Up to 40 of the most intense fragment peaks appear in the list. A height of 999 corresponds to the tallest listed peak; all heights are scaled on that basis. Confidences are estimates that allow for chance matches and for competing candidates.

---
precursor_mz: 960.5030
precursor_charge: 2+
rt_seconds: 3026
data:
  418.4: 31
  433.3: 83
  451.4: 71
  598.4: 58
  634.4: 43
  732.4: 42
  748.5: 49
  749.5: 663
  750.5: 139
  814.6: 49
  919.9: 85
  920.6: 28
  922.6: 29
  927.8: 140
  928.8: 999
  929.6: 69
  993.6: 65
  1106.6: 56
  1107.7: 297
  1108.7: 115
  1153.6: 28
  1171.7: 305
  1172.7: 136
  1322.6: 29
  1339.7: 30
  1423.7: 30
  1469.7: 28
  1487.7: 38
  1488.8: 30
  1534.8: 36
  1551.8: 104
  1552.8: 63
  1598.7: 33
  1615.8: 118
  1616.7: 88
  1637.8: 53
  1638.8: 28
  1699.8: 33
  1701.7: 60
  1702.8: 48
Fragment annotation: 451.4 [y1]; 598.4 [y2]; 814.6 [y4]; 1171.7 [y7]; 1487.7 [y10]; 433.3 [b1]; 634.4 [b3]; 749.5 [b4]; 993.6 [b6]; 1106.6 [b7]; 1322.6 [b9]; 1469.7 [b10]; 1153.6 [y7-18]; 732.4 [b4-17]; 750.5 [b4 M+1]; 1172.7 [y7 M+1]; 1488.8 [y10 M+1]
Sequence: (+304.21)-QSNDPM(+15.99)LSEFK(+304.21) (99%)
Mods: an iTRAQ 8-plex tag on the N-terminus, oxidation on M6 and an iTRAQ 8-plex tag on K11
Elemental formula: C69[13C]14H134N20[15N]2O27S
Calculated monoisotopic mass: 1918.9920 Da
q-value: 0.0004
Source protein: Rho guanine nucleotide exchange factor 1 (Arhgef1, Q9Z1I6)
Residues whose order the peaks leave open: S2-N3, P5-M6, S8-E9

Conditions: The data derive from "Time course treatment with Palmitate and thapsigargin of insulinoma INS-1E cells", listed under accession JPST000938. Biological source: Rattus rattus. Recorded for this sample: material: INS-1E insulinoma cells; strain: INS-1E. The proteins were cleaved with trypsin. Recorded with CID fragmentation (instrument: LTQ Orbitrap Velos). Fragment m/z values are accurate only to about 0.5.